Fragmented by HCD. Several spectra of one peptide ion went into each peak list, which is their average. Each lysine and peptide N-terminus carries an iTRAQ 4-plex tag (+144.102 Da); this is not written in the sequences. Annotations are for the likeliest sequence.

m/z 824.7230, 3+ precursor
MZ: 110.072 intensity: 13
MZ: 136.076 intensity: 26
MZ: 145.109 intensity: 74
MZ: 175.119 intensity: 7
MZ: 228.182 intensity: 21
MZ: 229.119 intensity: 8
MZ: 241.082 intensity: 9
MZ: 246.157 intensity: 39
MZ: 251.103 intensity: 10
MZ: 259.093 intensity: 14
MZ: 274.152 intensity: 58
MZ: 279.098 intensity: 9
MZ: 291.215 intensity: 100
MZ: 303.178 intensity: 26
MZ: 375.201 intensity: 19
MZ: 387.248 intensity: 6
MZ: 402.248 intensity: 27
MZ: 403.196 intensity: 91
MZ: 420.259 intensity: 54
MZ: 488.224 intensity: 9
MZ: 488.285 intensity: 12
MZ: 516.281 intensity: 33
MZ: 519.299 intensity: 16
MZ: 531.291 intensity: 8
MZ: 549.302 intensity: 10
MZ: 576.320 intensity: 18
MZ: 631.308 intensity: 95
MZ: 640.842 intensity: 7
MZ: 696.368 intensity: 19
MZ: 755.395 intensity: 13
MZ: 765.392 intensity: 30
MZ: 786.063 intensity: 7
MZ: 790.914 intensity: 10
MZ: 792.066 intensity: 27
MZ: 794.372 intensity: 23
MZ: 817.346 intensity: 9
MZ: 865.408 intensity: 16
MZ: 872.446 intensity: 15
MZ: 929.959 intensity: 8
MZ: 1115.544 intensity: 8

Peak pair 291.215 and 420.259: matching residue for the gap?
That is a gap of 129.044, so it matches glutamate (E) (residue mass 129.043).

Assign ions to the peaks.
y1 +K = 291.215 | y2 +E = 420.259 | y3 +E = 549.302 | y4 +F = 696.368 | b1 +E = 274.152 | b2 +E = 403.196 | b3 +I = 516.281 | b4 +D = 631.308 | b5 +Y = 794.372 | b6 +A = 865.408 | y2-H2O = 402.248 | y3-H2O = 531.291 | y5-H3PO4 = 765.392 | y6-H3PO4++ = 519.299 | y7-H3PO4++ = 576.320 | y8-H3PO4++ = 640.842 | y10-H3PO4++ = 755.395 | y11-H3PO4++ = 790.914 | y12-H3PO4++ = 872.446 | y13-H3PO4++ = 929.959 | a1 = 246.157 | a2 = 375.201 | a3 = 488.285 | p-H3PO4+++ = 792.066 | int(ID) = 229.119 | int(EE-H2O) = 241.082 | int(DY-CO) = 251.103 | int(EE) = 259.093 | int(DY) = 279.098 | int(NK) = 387.248 | immonium Y = 136.076 | tag ion = 145.109

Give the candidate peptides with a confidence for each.
EEIDYATQENKS[Phospho]FEEK (99%)

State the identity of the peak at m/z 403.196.
For m/z 403.196, the assignment is b2: the first 2 residues (EE), charge 1+.

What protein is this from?
Glideosome-associated protein 45 (GAP45, Q8I5I8), residues 78 to 93.